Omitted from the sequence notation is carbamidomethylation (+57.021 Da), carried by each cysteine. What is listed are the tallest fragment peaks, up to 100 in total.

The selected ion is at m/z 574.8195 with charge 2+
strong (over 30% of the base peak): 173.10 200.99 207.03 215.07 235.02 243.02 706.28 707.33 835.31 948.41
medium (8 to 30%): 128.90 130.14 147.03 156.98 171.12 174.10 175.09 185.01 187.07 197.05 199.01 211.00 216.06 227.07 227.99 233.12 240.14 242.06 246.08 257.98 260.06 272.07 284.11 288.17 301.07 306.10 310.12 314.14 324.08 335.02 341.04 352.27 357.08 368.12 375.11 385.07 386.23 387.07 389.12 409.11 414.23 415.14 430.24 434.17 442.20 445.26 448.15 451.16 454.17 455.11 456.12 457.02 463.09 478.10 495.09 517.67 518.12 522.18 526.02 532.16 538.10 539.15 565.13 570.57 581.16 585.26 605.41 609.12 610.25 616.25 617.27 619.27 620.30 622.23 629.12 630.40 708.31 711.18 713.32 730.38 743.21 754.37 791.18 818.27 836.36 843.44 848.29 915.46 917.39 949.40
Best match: SFALNQLDLK, probability 90%
Modifications: none | Molecular formula: C52H85N13O16 | Calculated monoisotopic mass: 1147.6237 Da | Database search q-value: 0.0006 | Species: Trichodesmium erythraeum | Residues the ladder does not order: S1-F2, Q6-L7
Peaks accounted for:
207.03  a2
235.02  b2
147.03  y1
730.38  y6
260.06  y2
306.10  b3
375.11  y3
616.25  y5
843.44  y7
288.17  b3-H2O

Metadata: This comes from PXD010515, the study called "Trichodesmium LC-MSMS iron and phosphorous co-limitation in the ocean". Origin (species): Trichodesmium erythraeum IMS101. Proteins extracted, embedded in polyacrylamide tube gel, reduced, alkylated, trypsin digested, peptides extracted; label-free LC-MS/MS on Orbitrap Fusion. Sample conditions: strain: IMS101. Peptides were generated by digestion with trypsin. The instrument in this experiment was Orbitrap Fusion. Fragment masses are of low resolution, good to about 0.5 m/z.